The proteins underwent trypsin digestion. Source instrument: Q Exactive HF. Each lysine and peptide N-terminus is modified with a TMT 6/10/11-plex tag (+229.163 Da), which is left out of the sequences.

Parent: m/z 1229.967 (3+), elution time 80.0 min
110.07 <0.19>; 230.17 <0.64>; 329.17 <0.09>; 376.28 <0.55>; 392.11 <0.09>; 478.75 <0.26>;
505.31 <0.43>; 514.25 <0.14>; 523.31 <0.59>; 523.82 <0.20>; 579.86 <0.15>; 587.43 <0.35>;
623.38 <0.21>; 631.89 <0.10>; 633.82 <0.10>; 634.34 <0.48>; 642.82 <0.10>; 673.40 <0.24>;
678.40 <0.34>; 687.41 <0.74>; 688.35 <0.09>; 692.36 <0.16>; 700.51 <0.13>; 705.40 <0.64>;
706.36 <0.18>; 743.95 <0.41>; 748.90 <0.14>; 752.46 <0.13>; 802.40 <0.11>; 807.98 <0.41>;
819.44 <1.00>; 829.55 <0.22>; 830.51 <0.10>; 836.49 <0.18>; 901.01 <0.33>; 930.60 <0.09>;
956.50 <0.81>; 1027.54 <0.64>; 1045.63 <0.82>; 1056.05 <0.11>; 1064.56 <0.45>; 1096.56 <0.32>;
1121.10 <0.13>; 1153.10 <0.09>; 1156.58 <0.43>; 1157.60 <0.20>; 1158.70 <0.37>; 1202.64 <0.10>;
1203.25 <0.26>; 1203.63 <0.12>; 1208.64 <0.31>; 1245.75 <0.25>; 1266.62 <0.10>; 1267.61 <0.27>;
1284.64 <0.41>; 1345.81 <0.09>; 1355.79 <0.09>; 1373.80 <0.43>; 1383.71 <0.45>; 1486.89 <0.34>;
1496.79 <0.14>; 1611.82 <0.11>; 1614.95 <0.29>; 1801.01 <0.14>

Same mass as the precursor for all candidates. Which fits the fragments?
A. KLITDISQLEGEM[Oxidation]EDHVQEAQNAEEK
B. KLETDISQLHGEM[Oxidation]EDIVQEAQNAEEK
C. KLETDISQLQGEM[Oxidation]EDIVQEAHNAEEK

Option C. Count of matched b and y ions: 7 for A, 19 for B and 34 for C.

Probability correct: 0.99
Peak assignments: y5 = 819.44, b5 = 1045.63, y6 = 956.50, b8 2+ = 687.41, y7 = 1027.54, y4 = 705.40, intact tag = 230.17, y1 = 376.28, y10 = 1383.71, y8 = 1156.58, b8 = 1373.80, b9 2+ = 743.95, b10 2+ = 807.98, y9 = 1284.64, b1 = 587.43, b9 = 1486.89, b8-H2O 2+ = 678.40, b12 2+ = 901.01, b15 2+ = 1096.56, precursor-CH4SO 3+ = 1208.64, b10 = 1614.95, y9-NH3 = 1267.61, y6 2+ = 478.75, b7 = 1245.75, b3 = 829.55, b7 2+ = 623.38, immonium H = 110.07, b11 2+ = 836.49, y10 2+ = 692.36, b6 2+ = 579.86, y11 = 1496.79, y11 2+ = 748.90, b12 = 1801.01, b2 = 700.51, y12 = 1611.82, y9 2+ = 642.82, y9-H2O 2+ = 633.82, b17 2+ = 1202.64, y9-H2O = 1266.62, b16 2+ = 1153.10, b8-H2O = 1355.79, internal-M[Oxidation]ED = 392.11, a8 = 1345.81, b4 = 930.60